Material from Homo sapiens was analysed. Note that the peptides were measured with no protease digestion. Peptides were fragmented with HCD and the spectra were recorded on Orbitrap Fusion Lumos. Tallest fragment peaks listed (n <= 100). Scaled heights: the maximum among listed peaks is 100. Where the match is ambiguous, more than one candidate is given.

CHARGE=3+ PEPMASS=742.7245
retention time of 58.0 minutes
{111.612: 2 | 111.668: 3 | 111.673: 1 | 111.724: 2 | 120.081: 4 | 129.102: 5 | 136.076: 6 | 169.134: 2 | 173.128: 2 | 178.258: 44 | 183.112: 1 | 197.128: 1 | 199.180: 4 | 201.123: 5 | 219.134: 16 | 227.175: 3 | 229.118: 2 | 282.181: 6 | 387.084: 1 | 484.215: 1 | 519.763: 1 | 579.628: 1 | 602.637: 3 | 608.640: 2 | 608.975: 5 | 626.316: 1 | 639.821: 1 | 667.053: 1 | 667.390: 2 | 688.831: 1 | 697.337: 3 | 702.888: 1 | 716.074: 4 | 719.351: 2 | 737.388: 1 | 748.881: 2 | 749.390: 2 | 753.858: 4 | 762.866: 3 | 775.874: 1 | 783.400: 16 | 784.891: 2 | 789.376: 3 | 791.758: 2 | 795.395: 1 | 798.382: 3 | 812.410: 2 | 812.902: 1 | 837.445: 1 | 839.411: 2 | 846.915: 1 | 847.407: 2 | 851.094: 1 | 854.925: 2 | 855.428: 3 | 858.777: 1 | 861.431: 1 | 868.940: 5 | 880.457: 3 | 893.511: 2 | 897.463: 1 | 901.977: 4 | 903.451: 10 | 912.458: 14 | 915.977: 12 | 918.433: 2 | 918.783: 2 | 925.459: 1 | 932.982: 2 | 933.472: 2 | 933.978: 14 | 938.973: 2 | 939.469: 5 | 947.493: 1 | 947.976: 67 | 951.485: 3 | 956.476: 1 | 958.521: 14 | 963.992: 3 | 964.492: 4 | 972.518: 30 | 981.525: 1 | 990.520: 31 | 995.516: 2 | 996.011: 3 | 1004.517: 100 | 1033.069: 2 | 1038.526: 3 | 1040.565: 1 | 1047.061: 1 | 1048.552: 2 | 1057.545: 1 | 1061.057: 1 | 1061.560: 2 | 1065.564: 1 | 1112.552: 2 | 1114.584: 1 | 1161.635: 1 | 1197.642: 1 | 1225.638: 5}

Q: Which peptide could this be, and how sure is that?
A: {"ISVPDRDPASPLRM(ox)ANSALIS": "firm"}

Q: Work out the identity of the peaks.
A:
y2: 219.134
y18²⁺: 963.992
b2: 201.123
b7: 783.400
b8: 880.457
b9: 951.485
b10: 1038.526
b10²⁺: 519.763
b13²⁺: 702.888
b16²⁺: 868.940
b17²⁺: 912.458
b18²⁺: 947.976
b19²⁺: 1004.517
b20²⁺: 1061.057
b2-H2O: 183.112
b3-H2O: 282.181
b9-H2O: 933.472
b17-H2O²⁺: 903.451
b18-H2O²⁺: 938.973
b18-NH3²⁺: 939.469
b19-H2O²⁺: 995.516
b19-NH3²⁺: 996.011
a2: 173.128
VP-CO internal: 169.134
VP internal: 197.128
LI-CO internal: 199.180
LI internal: 227.175
PDRD internal: 484.215
y18²⁺ 13C: 964.492
b20²⁺ 13C: 1061.560

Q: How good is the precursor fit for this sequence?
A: Since the calculated m/z is 742.7231, the error works out to +1.9 ppm.

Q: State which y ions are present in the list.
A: y2 and y18.